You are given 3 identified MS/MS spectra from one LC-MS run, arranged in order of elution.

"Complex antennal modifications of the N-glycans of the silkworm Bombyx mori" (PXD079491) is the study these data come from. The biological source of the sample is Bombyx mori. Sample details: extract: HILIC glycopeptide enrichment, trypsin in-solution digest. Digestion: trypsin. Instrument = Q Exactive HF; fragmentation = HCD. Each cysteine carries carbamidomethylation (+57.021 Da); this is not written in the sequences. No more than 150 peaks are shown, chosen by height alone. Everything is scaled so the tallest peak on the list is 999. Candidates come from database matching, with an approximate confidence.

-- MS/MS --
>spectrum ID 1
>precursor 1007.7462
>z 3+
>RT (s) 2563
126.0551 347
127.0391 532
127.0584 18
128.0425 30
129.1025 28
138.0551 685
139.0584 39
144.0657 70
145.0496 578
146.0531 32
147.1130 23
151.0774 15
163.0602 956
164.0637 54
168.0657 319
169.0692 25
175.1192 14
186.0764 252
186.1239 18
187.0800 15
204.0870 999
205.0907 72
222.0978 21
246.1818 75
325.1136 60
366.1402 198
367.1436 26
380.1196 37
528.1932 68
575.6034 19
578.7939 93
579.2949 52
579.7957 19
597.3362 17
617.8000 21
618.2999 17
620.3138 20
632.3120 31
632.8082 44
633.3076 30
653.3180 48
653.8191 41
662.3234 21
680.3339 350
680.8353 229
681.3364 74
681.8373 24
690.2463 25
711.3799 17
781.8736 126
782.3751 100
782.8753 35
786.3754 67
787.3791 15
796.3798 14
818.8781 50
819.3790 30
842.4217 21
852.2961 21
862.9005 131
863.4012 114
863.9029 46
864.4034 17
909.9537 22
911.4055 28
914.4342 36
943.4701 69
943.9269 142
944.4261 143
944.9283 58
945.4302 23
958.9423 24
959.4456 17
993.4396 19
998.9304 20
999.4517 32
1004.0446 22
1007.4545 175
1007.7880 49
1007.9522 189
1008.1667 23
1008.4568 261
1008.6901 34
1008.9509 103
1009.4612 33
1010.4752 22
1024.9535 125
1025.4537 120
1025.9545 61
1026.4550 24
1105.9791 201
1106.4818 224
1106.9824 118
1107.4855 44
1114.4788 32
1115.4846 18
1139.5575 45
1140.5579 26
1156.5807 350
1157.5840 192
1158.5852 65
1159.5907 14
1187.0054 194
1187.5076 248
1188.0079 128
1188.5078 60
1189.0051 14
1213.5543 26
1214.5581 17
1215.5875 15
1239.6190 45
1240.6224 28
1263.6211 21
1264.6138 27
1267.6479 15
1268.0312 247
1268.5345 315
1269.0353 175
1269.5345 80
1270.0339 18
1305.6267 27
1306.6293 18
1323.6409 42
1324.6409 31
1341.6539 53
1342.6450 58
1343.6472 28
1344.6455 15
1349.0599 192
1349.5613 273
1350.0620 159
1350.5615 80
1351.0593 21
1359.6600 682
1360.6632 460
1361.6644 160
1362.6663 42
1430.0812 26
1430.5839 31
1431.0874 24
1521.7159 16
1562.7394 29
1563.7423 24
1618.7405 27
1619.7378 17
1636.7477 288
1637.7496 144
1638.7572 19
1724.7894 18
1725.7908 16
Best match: N[+1864.6342]VTMNHVDVK
Estimated confidence: fairly high, 90%
Also possible: none in contention
PTMs: an N-glycan of composition HexNAc2Hex9 on N1 | Share of listed intensity explained: 47% | Protein: procollagen-proline 4-dioxygenase (692683, Q53EK0)
Marked peaks:
147.11 y1
246.18 y2
597.34 y5
711.38 y6
842.42 y7
943.47 y8
796.38 b7
911.41 b8
129.10 y1-H2O
186.12 a2
138.06 ox HexNAc fragment
144.07 ox HexNAc fragment
168.07 ox HexNAc-2H2O
186.08 ox HexNAc-H2O
204.09 ox HexNAc
366.14 ox HexHexNAc
528.19 ox Hex2HexNAc
575.60 Y3^3+
578.79 Y0^2+
680.33 Y1^2+
781.87 Y2^2+
862.90 Y3^2+
943.93 Y4^2+
1024.95 Y5^2+
1156.58 Y0
1359.66 Y1
1562.74 Y2
1724.79 Y3
139.06 ox HexNAc fragment isotope
169.07 ox HexNAc-2H2O isotope
187.08 ox HexNAc-H2O isotope
205.09 ox HexNAc isotope
367.14 ox HexHexNAc isotope
579.29 Y0^2+ isotope
579.80 Y0^2+ 2nd isotope
680.84 Y1^2+ isotope
681.34 Y1^2+ 2nd isotope
681.84 Y1^2+ 3rd isotope
782.38 Y2^2+ isotope
782.88 Y2^2+ 2nd isotope
863.40 Y3^2+ isotope
863.90 Y3^2+ 2nd isotope
864.40 Y3^2+ 3rd isotope
944.43 Y4^2+ isotope
944.93 Y4^2+ 2nd isotope
945.43 Y4^2+ 3rd isotope
1025.45 Y5^2+ isotope
1025.95 Y5^2+ 2nd isotope
1026.46 Y5^2+ 3rd isotope
1157.58 Y0 isotope
1158.59 Y0 2nd isotope
1159.59 Y0 3rd isotope
1360.66 Y1 isotope
1361.66 Y1 2nd isotope
1362.67 Y1 3rd isotope
1563.74 Y2 isotope
1725.79 Y3 isotope

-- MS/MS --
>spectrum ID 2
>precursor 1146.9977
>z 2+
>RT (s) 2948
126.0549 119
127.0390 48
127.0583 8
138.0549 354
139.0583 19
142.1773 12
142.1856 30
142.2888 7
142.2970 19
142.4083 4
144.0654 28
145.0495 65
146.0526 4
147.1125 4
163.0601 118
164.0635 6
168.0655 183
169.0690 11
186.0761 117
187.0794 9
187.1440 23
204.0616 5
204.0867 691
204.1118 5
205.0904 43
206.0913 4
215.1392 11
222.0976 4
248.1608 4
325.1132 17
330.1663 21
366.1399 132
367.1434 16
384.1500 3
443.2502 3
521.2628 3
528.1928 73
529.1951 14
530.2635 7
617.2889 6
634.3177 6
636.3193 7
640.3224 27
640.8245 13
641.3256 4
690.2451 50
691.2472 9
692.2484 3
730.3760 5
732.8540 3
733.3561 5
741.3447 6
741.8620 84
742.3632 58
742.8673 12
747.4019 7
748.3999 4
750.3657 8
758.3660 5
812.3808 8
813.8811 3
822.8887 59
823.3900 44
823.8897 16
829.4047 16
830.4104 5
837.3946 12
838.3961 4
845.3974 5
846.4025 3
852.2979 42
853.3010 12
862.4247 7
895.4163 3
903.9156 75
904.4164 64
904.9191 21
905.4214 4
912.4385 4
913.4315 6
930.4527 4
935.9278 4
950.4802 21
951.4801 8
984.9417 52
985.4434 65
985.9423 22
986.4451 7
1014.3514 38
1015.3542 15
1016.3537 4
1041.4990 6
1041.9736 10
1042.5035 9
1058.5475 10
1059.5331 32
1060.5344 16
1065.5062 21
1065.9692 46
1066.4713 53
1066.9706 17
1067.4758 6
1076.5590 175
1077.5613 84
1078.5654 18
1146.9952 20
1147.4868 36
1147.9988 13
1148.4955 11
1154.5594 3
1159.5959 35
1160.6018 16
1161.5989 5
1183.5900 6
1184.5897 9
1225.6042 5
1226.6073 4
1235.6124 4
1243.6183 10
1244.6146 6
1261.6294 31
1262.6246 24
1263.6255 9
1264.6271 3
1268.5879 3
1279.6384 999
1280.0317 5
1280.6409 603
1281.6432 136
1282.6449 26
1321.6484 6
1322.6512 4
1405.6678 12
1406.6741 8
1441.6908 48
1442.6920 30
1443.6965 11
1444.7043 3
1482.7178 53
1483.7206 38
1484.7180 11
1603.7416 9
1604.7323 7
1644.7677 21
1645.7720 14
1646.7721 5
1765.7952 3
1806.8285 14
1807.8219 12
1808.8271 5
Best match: TLDLSNN[+1216.4229]ATK
Estimated confidence: fairly high, 90%
Also possible: none in contention
PTMs: an N-glycan of composition HexNAc2Hex5 on N7 | Share of listed intensity explained: 77%
Marked peaks:
215.14 b2
330.17 b3
829.40 b8
187.14 a2
138.05 ox HexNAc fragment
144.07 ox HexNAc fragment
168.07 ox HexNAc-2H2O
186.08 ox HexNAc-H2O
204.09 ox HexNAc
366.14 ox HexHexNAc
528.19 ox Hex2HexNAc
640.32 Y1^2+
741.86 Y2^2+
822.89 Y3^2+
903.92 Y4^2+
984.94 Y5^2+
1076.56 Y0
1279.64 Y1
1482.72 Y2
1644.77 Y3
1806.83 Y4
1147.00 precursor^2+
139.06 ox HexNAc fragment isotope
169.07 ox HexNAc-2H2O isotope
187.08 ox HexNAc-H2O isotope
205.09 ox HexNAc isotope
206.09 ox HexNAc 2nd isotope
367.14 ox HexHexNAc isotope
529.20 ox Hex2HexNAc isotope
640.82 Y1^2+ isotope
641.33 Y1^2+ 2nd isotope
742.36 Y2^2+ isotope
742.87 Y2^2+ 2nd isotope
823.39 Y3^2+ isotope
823.89 Y3^2+ 2nd isotope
830.41 b8 isotope
904.42 Y4^2+ isotope
904.92 Y4^2+ 2nd isotope
905.42 Y4^2+ 3rd isotope
985.44 Y5^2+ isotope
985.94 Y5^2+ 2nd isotope
986.45 Y5^2+ 3rd isotope
1077.56 Y0 isotope
1078.57 Y0 2nd isotope
1147.49 precursor^2+ isotope
1280.64 Y1 isotope
1281.64 Y1 2nd isotope
1282.64 Y1 3rd isotope
1483.72 Y2 isotope
1484.72 Y2 2nd isotope
1645.77 Y3 isotope
1646.77 Y3 2nd isotope
1807.82 Y4 isotope
1808.83 Y4 2nd isotope

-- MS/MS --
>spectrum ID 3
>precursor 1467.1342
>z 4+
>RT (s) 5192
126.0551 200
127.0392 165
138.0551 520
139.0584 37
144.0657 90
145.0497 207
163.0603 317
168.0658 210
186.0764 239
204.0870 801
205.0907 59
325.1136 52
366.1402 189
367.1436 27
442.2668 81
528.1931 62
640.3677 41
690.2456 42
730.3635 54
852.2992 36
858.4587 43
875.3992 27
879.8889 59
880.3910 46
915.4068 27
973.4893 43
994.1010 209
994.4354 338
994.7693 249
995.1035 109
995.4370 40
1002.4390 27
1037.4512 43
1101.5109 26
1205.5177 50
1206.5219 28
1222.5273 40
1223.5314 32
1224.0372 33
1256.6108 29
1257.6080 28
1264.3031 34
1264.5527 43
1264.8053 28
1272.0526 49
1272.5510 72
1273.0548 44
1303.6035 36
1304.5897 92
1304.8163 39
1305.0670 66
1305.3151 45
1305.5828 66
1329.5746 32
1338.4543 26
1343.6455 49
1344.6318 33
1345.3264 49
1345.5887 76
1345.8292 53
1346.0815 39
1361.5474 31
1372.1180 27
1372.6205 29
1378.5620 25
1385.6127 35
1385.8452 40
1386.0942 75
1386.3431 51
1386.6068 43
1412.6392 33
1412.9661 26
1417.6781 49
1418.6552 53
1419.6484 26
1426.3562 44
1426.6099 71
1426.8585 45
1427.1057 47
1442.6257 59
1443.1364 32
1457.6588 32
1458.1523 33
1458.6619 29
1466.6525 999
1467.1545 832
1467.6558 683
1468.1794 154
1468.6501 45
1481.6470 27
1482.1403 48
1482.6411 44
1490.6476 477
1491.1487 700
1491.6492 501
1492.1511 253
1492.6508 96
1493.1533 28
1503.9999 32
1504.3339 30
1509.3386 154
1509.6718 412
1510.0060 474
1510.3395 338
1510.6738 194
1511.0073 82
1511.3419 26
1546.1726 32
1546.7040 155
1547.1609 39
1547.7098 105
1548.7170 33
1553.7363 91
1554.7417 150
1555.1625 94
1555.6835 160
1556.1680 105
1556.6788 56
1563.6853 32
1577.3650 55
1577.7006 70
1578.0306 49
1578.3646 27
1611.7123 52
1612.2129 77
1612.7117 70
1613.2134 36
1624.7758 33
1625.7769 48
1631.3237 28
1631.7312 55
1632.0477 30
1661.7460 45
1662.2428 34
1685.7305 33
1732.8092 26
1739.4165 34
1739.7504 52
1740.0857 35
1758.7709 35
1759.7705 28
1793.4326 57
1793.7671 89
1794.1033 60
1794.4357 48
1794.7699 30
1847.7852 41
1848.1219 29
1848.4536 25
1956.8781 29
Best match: DADN[+1542.5819]KTEEVVIEPPENPETQEEAPQDDSGADDKPEEEVK
Estimated confidence: fairly high, 90%
Also possible: none in contention
PTMs: an N-glycan of composition HexNAc6Hex2 on N4 | Share of listed intensity explained: 48% | Protein: Hypoxia up-regulated protein 1 (101746297, A0A1L6UW57)
Marked peaks:
730.36 y6
858.46 y7
973.49 y8
1303.60 y12
1758.77 y16
879.89 y16^2+
915.41 y17^2+
1272.05 y23^2+
1490.65 y27^2+
994.10 y27^3+
1555.16 y28^2+
1611.71 y29^2+
1002.44 b9
1101.51 b10
1343.65 b12
1481.65 y27-H2O^2+
1546.17 y28-H2O^2+
138.06 ox HexNAc fragment
144.07 ox HexNAc fragment
168.07 ox HexNAc-2H2O
186.08 ox HexNAc-H2O
204.09 ox HexNAc
366.14 ox HexHexNAc
528.19 ox Hex2HexNAc
1509.34 Y1^3+
139.06 ox HexNAc fragment isotope
205.09 ox HexNAc isotope
367.14 ox HexHexNAc isotope
880.39 y16^2+ isotope
994.44 y27^3+ isotope
994.77 y27^3+ 2nd isotope
995.10 y27^3+ 3rd isotope
1272.55 y23^2+ isotope
1273.05 y23^2+ 2nd isotope
1482.14 y27-H2O^2+ isotope
1482.64 y27-H2O^2+ 2nd isotope
1491.15 y27^2+ isotope
1491.65 y27^2+ 2nd isotope
1492.15 y27^2+ 3rd isotope
1509.67 Y1^3+ isotope
1510.01 Y1^3+ 2nd isotope
1510.34 Y1^3+ 3rd isotope
1612.21 y29^2+ isotope
1612.71 y29^2+ 2nd isotope
1613.21 y29^2+ 3rd isotope
1759.77 y16 isotope